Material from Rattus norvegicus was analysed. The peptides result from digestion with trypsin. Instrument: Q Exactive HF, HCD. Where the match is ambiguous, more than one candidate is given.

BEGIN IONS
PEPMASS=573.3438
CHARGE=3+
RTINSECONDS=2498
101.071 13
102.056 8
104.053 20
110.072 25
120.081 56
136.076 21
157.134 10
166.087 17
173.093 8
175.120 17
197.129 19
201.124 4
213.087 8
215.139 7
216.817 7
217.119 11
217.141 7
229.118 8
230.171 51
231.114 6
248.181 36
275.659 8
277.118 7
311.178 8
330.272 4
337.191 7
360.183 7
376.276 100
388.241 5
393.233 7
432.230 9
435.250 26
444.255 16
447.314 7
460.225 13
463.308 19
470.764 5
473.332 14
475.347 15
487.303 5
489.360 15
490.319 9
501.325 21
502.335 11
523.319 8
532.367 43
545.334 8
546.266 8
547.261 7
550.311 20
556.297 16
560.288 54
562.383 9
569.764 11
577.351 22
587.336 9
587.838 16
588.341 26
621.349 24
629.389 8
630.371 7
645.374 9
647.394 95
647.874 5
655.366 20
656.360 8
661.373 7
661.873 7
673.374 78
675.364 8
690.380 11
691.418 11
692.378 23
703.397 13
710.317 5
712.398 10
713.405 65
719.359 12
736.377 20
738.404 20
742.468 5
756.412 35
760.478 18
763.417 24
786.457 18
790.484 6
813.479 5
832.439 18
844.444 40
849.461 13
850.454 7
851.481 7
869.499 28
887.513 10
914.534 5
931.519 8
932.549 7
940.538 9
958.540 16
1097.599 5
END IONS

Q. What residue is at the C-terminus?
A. K, lysine.

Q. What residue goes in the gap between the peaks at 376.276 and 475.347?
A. Taking the difference yields 99.071, in agreement with valine (V), residue mass 99.068.

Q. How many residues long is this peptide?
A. It has 12 residues.

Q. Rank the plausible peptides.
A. [+229.1629]-SDQIITAIN[+0.9840]GVK[+229.1629] 0.99

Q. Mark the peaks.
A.
101.071  imm(Q)
230.171  whole tag
376.276  y1
432.230  b2
475.347  y2
532.367  y3
560.288  b3
630.371  y4-NH3
645.374  a4
647.394  y4
655.366  b4-H2O
673.374  b4
760.478  y5
786.457  b5
869.499  b6-H2O
887.513  b6
940.538  b7-H2O
958.540  b7